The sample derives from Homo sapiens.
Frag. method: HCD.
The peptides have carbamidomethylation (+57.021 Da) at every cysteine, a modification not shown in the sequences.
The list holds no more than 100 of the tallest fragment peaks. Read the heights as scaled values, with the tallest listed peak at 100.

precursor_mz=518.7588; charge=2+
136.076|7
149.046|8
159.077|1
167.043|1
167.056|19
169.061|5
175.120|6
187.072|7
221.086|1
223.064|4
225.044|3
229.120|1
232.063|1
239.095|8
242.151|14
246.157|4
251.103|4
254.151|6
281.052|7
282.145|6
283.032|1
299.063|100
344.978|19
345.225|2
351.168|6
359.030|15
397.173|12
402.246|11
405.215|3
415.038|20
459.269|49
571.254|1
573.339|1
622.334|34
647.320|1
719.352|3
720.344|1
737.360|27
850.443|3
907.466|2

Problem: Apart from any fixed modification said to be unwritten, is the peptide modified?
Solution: No, nothing to report.

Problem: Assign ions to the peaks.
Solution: 136.08 [Y immonium] | 159.08 [a2] | 169.06 [b2-H2O] | 175.12 [y1] | 187.07 [b2] | 229.12 [internal LD] | 246.16 [y2] | 282.15 [b3-H2O] | 345.23 [y3] | 397.17 [b4-H2O] | 402.25 [y4] | 459.27 [y5] | 622.33 [y6] | 719.35 [y7-H2O] | 737.36 [y7] | 850.44 [y8] | 907.47 [y9]

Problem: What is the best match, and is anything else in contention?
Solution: EGLDYGGVAR
Estimated probability: 0.99
Other possibilities: nothing close